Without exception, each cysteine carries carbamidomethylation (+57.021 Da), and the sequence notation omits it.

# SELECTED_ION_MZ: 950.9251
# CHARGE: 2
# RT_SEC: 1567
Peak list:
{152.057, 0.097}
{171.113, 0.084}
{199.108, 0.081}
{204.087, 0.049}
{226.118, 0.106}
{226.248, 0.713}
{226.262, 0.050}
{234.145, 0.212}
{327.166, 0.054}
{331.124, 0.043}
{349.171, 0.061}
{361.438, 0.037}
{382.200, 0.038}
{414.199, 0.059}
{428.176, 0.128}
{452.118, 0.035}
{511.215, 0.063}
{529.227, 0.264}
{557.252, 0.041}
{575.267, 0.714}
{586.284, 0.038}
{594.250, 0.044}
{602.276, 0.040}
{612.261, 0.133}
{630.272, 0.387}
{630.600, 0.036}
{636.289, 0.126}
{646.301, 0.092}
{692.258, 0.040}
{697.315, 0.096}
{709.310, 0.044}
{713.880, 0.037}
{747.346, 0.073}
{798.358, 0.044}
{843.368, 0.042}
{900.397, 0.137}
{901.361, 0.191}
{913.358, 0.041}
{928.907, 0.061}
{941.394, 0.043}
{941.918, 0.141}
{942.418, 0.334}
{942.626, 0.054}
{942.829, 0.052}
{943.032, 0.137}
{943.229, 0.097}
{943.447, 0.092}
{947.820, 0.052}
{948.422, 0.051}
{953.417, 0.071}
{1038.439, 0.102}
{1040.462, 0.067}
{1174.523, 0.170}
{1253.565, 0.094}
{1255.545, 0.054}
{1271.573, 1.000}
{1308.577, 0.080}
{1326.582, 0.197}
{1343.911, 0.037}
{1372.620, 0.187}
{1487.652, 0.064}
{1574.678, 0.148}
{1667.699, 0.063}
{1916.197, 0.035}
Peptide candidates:
#1 TPQSDTPPESNTAPEDSK, probability 0.99
Modifications: none; Molecular formula: C77H121N21O35; Intensity explained: 70%; Neutral mass: 1899.836 Da; Order not fixed by the main ion series: P8-E9, P14-E15, S17-K18
Assignments:
mz,ion
171.113,a2
199.108,b2
226.118,PQ internal
234.145,y2
327.166,b3
331.124,QSD internal
349.171,y3
414.199,b4
428.176,PQSD internal
511.215,b5-H2O
529.227,b5
557.252,y5-H2O
575.267,y5
602.276,a6
612.261,b6-H2O
630.272,b6
636.289,y12^2
646.301,y6
709.310,b7-H2O
747.346,y7
900.397,y17^2
941.918,prec-H2O^2
942.418,prec-NH3^2
948.422,y9
953.417,b9
1040.462,b10
1174.523,y11
1253.565,y12-H2O
1255.545,b12
1271.573,y12
1308.577,b13-H2O
1326.582,b13
1372.620,y13
1487.652,y14
1574.678,y15
1667.699,b16

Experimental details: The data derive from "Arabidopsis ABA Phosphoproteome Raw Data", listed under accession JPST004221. The sample material stems from Arabidopsis thaliana. Sample details: strain: Col-0; genotype: wild type; material: root; treatment: abscisic acid (ABA); dose: 50 µM; time: 0 min; extract: phosphopeptide enrichment (HAMMOC). Digestion: trypsin. Note that the data were acquired on Q Exactive with HCD fragmentation.